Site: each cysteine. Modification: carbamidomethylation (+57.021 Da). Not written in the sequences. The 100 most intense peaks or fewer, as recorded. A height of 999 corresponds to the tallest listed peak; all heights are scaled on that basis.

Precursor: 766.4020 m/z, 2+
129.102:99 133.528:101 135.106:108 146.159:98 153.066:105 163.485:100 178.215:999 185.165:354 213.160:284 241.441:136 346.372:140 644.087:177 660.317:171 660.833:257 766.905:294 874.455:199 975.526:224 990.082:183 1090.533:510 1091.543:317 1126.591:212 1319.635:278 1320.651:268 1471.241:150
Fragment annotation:
m/z 874.455: y6+
m/z 975.526: y7+ +T
m/z 1090.533: y8+ +D
m/z 1319.635: y10+ +TQ
m/z 660.317: y10++
m/z 213.160: b2+ +LV
m/z 129.102: y1-H2O+
m/z 185.165: a2+
m/z 1091.543: y8+ 13C
Best candidate: LVTQDTENELK(+114.04)K
Reliability: 80%
Lower-ranked matches: LVTQDTENELKK(+114.04) (5%)
Neutral mass: 1530.789 Da

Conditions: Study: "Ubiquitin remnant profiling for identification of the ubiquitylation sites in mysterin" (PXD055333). In terms of species, the sample is from Homo sapiens. The protein sample was treated with trypsin for digestion. Peptides were fragmented with HCD and the spectra were recorded on Orbitrap Fusion Lumos.